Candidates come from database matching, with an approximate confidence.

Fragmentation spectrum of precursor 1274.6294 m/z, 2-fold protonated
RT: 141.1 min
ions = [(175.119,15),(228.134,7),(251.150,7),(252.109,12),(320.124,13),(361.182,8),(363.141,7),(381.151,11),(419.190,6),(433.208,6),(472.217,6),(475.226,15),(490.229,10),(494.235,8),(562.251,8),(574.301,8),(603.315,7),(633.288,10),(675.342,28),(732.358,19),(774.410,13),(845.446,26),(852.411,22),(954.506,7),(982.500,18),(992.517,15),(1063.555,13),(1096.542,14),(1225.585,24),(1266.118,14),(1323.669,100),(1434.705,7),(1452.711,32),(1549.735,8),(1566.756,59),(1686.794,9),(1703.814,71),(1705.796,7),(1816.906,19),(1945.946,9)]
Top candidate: AVGFDLEIHNEPYAFAVTVNGER - 0.99
PTMs: none | Chemical formula: C115H170N30O36 | Share of listed intensity explained: 96% | Backbone bonds with an ion: 17 of 22 | Source protein: 32 kDa GBP (lec-2, Q20684) | Position in protein: 1193-1215 | Observed mass: 2547.244 Da
Assignments:
m/z 175.119: y1
m/z 228.134: b3
m/z 251.150: int IH
m/z 252.109: int HN
m/z 320.124: int GFD
m/z 361.182: y3
m/z 363.141: int HNE-H2O
m/z 381.151: int HNE
m/z 419.190: int VGFD
m/z 433.208: int GFDL
m/z 472.217: b5-H2O
m/z 475.226: y4
m/z 490.229: b5
m/z 494.235: int EIHN
m/z 574.301: y5
m/z 603.315: b6
m/z 675.342: y6
m/z 732.358: b7
m/z 774.410: y7
m/z 845.446: b8
m/z 852.411: b15 2+
m/z 954.506: a9
m/z 982.500: b9
m/z 992.517: y9
m/z 1063.555: y10
m/z 1096.542: b10
m/z 1225.585: b11
m/z 1266.118: precursor-NH3 2+
m/z 1323.669: y12
m/z 1434.705: y13-H2O
m/z 1452.711: y13
m/z 1549.735: y14-NH3
m/z 1566.756: y14
m/z 1686.794: b15-NH3
m/z 1703.814: b15
m/z 1816.906: y16
m/z 1945.946: y17

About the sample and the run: The study covers Caenorhabditis elegans and Homo sapiens. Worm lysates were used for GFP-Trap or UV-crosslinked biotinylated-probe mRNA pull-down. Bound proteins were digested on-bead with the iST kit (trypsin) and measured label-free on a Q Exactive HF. Protease for the digest: trypsin. Spectra from Q Exactive HF, fragmentation method HCD.